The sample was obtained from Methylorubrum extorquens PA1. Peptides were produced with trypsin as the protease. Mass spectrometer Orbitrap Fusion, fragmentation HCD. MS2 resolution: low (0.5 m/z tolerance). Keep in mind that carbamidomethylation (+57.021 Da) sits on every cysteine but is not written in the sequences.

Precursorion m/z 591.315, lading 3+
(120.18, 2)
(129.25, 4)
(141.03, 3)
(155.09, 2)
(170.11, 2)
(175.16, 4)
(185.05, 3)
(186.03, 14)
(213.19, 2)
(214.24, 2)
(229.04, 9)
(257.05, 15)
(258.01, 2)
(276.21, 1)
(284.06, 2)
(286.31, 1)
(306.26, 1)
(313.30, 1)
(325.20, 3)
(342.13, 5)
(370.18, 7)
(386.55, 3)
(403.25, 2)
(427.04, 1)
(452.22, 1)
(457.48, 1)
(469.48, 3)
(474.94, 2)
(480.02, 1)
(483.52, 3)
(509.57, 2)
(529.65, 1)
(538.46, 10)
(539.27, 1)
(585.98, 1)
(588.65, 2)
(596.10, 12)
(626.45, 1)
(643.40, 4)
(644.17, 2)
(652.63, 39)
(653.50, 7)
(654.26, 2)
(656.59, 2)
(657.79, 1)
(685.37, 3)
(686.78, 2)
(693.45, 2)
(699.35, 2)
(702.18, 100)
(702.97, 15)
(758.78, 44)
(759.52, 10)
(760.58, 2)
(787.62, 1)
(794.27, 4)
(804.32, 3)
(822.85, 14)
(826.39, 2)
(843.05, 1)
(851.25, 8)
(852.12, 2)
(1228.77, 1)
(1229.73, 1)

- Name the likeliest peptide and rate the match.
  AGGAIVIDNSRESVVER, 0.99

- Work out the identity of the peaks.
  * 175.16 = y1
* 186.03 = b3
* 229.04 = a4
* 257.05 = b4
* 342.13 = a5
* 370.18 = b5
* 403.25 = y3
* 538.46 = y9++
* 596.10 = y10++
* 643.40 = y11-H2O++
* 652.63 = y11++
* 685.37 = b14++
* 702.18 = y12++
* 758.78 = y13++
* 822.85 = y15++
* 851.25 = y16++

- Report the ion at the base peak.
  You are looking at y12++ at m/z 702.18, which corresponds to the last 12 residues (VIDNSRESVVER), charge 2+.

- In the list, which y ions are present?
  y1, y3, y9, y10, y11, y12, y13, y15 and y16.

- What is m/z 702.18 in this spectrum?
  Peak m/z 702.18 -> y12++: the last 12 residues (VIDNSRESVVER), charge 2+.